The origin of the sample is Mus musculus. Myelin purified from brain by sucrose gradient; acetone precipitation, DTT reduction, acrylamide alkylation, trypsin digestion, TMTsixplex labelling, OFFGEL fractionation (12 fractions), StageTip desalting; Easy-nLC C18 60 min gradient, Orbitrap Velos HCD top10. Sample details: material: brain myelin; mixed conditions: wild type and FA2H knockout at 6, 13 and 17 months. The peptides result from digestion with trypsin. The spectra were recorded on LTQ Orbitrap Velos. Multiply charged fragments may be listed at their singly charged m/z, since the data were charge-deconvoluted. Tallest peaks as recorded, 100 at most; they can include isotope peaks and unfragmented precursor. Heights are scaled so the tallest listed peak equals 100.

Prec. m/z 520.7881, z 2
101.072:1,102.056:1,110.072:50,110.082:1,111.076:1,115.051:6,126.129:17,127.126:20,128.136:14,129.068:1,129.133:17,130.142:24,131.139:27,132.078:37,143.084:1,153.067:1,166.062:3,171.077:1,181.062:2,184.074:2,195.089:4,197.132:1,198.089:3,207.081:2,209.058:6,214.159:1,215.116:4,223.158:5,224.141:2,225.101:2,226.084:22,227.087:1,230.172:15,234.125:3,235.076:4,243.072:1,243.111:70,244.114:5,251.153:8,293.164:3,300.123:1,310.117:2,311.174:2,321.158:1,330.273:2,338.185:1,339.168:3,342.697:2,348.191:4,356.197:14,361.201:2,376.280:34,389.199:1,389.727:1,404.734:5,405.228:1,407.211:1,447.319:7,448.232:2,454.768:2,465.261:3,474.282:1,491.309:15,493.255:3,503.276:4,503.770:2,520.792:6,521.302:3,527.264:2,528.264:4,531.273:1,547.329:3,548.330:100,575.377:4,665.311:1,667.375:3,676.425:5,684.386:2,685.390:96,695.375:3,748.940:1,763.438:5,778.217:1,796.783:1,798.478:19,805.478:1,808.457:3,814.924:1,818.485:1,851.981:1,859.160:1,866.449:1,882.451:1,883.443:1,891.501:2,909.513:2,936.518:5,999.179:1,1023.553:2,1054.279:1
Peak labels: Imm-Q (101.072) | Imm-H (110.072) | Imm-H isotope (111.076) | reporter ion (126.129) | reporter ion (127.126) | reporter ion (128.136) | reporter ion (129.133) | reporter ion (130.142) | reporter ion (131.139) | int(HG) (195.089) | a_2 (215.116) | int(LH-CO) (223.158) | b_2-H2O (225.101) | b_2-NH3 (226.084) | b_2-NH3 isotope (227.087) | tag ion (230.172) | b_2 (243.111) | b_2 isotope (244.114) | int(LH) (251.153) | int(HGD) (310.117) | b_3-H2O (338.185) | b_3-NH3 (339.168) | b_3 (356.197) | y_1 (376.280) | y_6-H2O^2+ (454.768) | a_4 (465.261) | y_2-NH3 (474.282) | y_2 (491.309) | b_4 (493.255) | precursor^2+ (520.792) | y_3 (548.330) | b_6 (665.311) | y_4-H2O (667.375) | y_4 (685.390) | y_5 (798.478) | y_6-NH3 (909.513)
Suggested sequence: NQLHGDK(+229.16)
Match confidence: 0.98
Mass error: +0.3 ppm
Explained intensity: 78%
Neutral mass: 1039.562 Da
Residues whose order the peaks leave open: N1-Q2